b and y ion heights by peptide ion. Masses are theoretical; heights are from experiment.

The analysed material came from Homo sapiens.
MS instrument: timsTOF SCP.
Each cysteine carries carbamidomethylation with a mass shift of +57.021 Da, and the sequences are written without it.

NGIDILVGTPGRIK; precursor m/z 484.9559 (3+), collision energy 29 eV
285.156; 56.3 (b3),
285.690; 53.0 (y5++),
400.183; 25.2 (b4),
414.259; 71.5 (y8++),
470.801; 67.5 (y9++),
473.319; 38.4 (y4),
513.267; 37.1 (b5),
570.372; 100.0 (y5),
597.336; 63.6 (b12++),
626.351; 43.7 (b6),
671.420; 48.3 (y6),
725.419; 58.3 (b7),
728.441; 54.3 (y7),
827.510; 52.3 (y8),
940.594; 27.1 (y9)

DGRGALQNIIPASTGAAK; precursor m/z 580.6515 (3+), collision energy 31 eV
329.157; 16.5 (b3),
346.208; 15.6 (y4),
349.683; 15.7 (b7++),
351.693; 37.4 (y8++),
406.704; 49.2 (b8++),
408.235; 19.1 (y9++),
447.256; 8.2 (y5),
457.215; 18.9 (b5),
463.246; 15.1 (b9++),
534.288; 20.4 (y6),
570.299; 48.5 (b6),
605.325; 22.1 (y7),
698.358; 46.8 (b7),
702.378; 100.0 (y8),
812.401; 46.0 (b8),
815.462; 10.4 (y9),
925.485; 20.3 (b9),
928.546; 20.1 (y10),
1038.569; 10.5 (b10),
1042.589; 4.7 (y11)

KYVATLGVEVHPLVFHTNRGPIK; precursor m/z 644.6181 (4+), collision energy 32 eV
292.166; 30.2 (b2),
391.234; 39.2 (b3),
414.271; 37.4 (y4),
462.271; 84.2 (b4),
481.271; 33.8 (b9++),
563.319; 9.9 (b5),
599.335; 14.9 (b11++),
676.403; 17.6 (b6),
689.901; 44.6 (y12++),
758.431; 100.0 (y13++),
785.463; 33.8 (y7),
832.493; 26.6 (b8),
922.522; 31.5 (y8),
950.531; 14.0 (y17++),
1060.604; 38.7 (b10),
1069.590; 17.6 (y9),
1378.795; 10.8 (y12)

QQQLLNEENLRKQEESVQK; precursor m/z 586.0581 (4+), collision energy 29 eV
257.124; 14.1 (b2),
275.171; 44.3 (y2),
374.240; 20.8 (y3),
385.183; 25.2 (b3),
461.272; 10.5 (y4),
498.267; 41.0 (b4),
566.309; 31.0 (y9++),
590.314; 12.7 (y5),
611.351; 32.4 (b5),
622.852; 100.0 (y10++),
679.873; 16.6 (y11++),
719.357; 20.2 (y6),
725.394; 19.1 (b6),
744.394; 49.3 (y12++),
808.916; 55.1 (y13++),
847.416; 33.3 (y7),
854.437; 9.1 (b7),
865.937; 42.4 (y14++),
922.479; 31.3 (y15++),
979.021; 27.1 (y16++),
1098.056; 21.3 (b18++)

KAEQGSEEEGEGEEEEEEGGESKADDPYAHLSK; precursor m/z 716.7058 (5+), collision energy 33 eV
408.224; 69.2 (y7++),
430.193; 100.0 (b8++),
457.241; 63.9 (b4),
484.288; 69.2 (y4),
514.262; 48.9 (b5),
523.225; 84.2 (b10++),
555.325; 75.9 (y5),
587.747; 53.4 (b11++),
601.294; 48.1 (b6),
616.257; 99.3 (b12++),
622.817; 58.6 (y11++),
666.333; 88.7 (y12++),
730.337; 60.2 (b7),
759.365; 79.7 (y14++),
787.876; 74.4 (y15++),
815.441; 42.1 (y7),
852.397; 48.9 (y16++),
859.379; 68.4 (b8),
916.919; 77.4 (y17++),
930.468; 52.6 (y8),
981.440; 33.8 (y18++),
988.422; 45.1 (b9),
1110.482; 63.1 (y20++),
1232.491; 7.5 (b23++)

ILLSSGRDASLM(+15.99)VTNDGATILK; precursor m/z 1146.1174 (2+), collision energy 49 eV
373.281; 59.3 (y3),
474.329; 100.0 (y4),
545.366; 71.3 (y5),
602.387; 68.5 (y6),
717.414; 71.3 (y7),
831.457; 70.4 (y8),
842.473; 81.5 (b8)

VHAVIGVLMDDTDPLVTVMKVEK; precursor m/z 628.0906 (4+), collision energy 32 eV
237.135; 97.4 (b2),
407.240; 60.2 (b4),
577.346; 80.5 (b6),
634.359; 55.8 (y5),
676.414; 29.2 (b7),
680.381; 85.8 (y12++),
795.408; 100.0 (y14++),
834.475; 48.7 (y7),
1143.681; 50.4 (y10)

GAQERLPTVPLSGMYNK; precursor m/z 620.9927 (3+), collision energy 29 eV
257.124; 30.2 (b3),
261.156; 15.8 (y2),
376.706; 54.0 (b7++),
424.219; 41.9 (y3),
427.230; 44.5 (b8++),
455.229; 100.0 (y8++),
476.764; 36.6 (b9++),
504.763; 34.4 (y9++),
525.291; 34.0 (b10++),
542.268; 67.5 (b5),
555.260; 25.7 (y4),
612.281; 28.7 (y5),
655.352; 12.1 (b6),
699.313; 44.9 (y6),
738.406; 37.4 (y13++),
802.927; 42.3 (y14++),
812.397; 25.7 (y7),
853.453; 34.0 (b8),
866.956; 26.4 (y15++),
909.450; 24.1 (y8),
952.521; 75.8 (b9),
1109.566; 15.8 (y10)

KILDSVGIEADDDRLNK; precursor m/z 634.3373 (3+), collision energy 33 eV
242.186; 4.5 (b2),
261.156; 8.3 (y2),
265.674; 6.3 (y4++),
323.188; 10.2 (y5++),
328.703; 5.3 (b6++),
355.270; 12.1 (b3),
357.213; 10.9 (b7++),
374.240; 4.3 (y3),
380.701; 6.4 (y6++),
413.755; 7.6 (b8++),
438.215; 10.7 (y7++),
470.297; 11.8 (b4),
473.733; 23.7 (y8++),
478.277; 4.1 (b9++),
513.795; 2.6 (b10++),
530.341; 5.3 (y4),
538.254; 33.6 (y9++),
557.329; 18.7 (b5),
571.309; 3.3 (b11++),
594.796; 10.6 (y10++),
623.307; 22.0 (y11++),
645.368; 19.2 (y5),
656.398; 12.2 (b6),
672.841; 16.0 (y12++),
713.419; 100.0 (b7),
716.357; 7.9 (y13++),
760.395; 27.5 (y6),
764.386; 3.8 (b14++),
773.871; 24.7 (y14++),
820.928; 6.6 (b15++),
826.503; 43.2 (b8),
830.413; 34.4 (y15++),
875.422; 40.3 (y7),
877.950; 12.9 (b16++),
886.955; 40.4 (y16++),
946.459; 36.1 (y8),
955.546; 16.7 (b9),
1026.583; 2.2 (b10),
1075.501; 41.2 (y9),
1141.610; 6.4 (b11),
1188.585; 10.4 (y10),
1245.607; 13.2 (y11),
1256.637; 2.3 (b12),
1344.675; 1.2 (y12),
1371.664; 2.4 (b13),
1431.707; 3.8 (y13)

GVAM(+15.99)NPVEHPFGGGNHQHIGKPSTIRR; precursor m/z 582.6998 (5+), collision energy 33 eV
228.134; 77.9 (b3),
331.220; 47.8 (y2),
457.780; 100.0 (y8++),
514.322; 58.8 (y9++),
545.352; 36.8 (y4),
582.852; 88.2 (y10++),
646.881; 84.6 (y11++),
715.410; 77.2 (y12++),
729.437; 43.4 (y6),
772.432; 67.6 (y13++),
914.553; 28.7 (y8),
931.498; 13.2 (y17++),
1027.637; 15.4 (y9),
1048.554; 64.7 (y19++),
1164.696; 89.7 (y10),
1309.599; 32.3 (b13)